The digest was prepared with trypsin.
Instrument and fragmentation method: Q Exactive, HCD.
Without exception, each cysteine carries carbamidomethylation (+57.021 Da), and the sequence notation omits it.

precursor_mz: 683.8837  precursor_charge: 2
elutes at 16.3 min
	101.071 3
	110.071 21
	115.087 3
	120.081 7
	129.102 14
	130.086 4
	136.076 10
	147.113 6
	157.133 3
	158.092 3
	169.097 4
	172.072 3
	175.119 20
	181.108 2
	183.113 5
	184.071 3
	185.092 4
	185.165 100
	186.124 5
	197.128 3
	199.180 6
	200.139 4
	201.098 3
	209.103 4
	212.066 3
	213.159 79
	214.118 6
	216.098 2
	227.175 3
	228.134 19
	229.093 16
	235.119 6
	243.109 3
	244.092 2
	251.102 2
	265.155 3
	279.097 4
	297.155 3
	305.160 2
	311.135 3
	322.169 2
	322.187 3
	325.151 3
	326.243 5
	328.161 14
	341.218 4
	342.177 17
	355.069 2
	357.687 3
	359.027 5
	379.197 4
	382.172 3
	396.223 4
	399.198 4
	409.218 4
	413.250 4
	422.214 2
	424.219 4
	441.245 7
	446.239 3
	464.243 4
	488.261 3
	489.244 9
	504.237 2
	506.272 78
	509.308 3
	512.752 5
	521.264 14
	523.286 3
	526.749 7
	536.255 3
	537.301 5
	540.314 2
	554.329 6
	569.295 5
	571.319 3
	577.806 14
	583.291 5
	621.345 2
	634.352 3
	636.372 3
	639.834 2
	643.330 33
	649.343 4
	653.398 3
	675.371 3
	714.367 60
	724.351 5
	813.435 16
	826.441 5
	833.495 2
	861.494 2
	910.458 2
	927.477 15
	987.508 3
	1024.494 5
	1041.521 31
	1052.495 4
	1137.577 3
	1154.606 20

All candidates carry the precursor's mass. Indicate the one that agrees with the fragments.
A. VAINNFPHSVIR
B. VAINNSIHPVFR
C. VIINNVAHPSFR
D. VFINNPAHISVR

The answer is C. b and y ions with a match: 2 for A, 4 for B, 20 for C and 2 for D.

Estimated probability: 0.99
Peak labels: 110.071 [imm. H], 120.081 [imm. F], 158.092 [y1-NH3], 175.119 [y1], 181.108 [int(AH-CO)], 185.092 [int(PS)], 185.165 [a2], 186.124 [int(NV-CO)], 199.180 [int(II-CO)], 200.139 [int(IN-CO)], 201.098 [int(NN-CO)], 209.103 [int(AH)], 213.159 [b2], 214.118 [int(NV)], 227.175 [int(II)], 228.134 [int(IN)], 229.093 [int(NN)], 235.119 [int(HP)], 305.160 [y2-NH3], 322.187 [y2], 326.243 [b3], 328.161 [int(NNV)], 341.218 [int(IIN)], 342.177 [int(INN)], 357.687 [y6 2+], 399.198 [int(NNVA)], 409.218 [y3], 422.214 [int(NVAH)], 441.245 [int(INNV)], 464.243 [y8 2+], 488.261 [y4-H2O], 489.244 [y4-NH3], 506.272 [y4], 512.752 [y9-NH3 2+], 521.264 [y9 2+], 537.301 [b5-NH3], 554.329 [b5], 569.295 [y10-NH3 2+], 577.806 [y10 2+], 634.352 [y11 2+], 636.372 [b6-NH3], 643.330 [y5], 653.398 [b6], 675.371 [p-NH3 2+], 714.367 [y6], 813.435 [y7], 833.495 [a8], 861.494 [b8], 910.458 [y8-NH3], 927.477 [y8], 1024.494 [y9-NH3], 1041.521 [y9], 1137.577 [y10-NH3], 1154.606 [y10]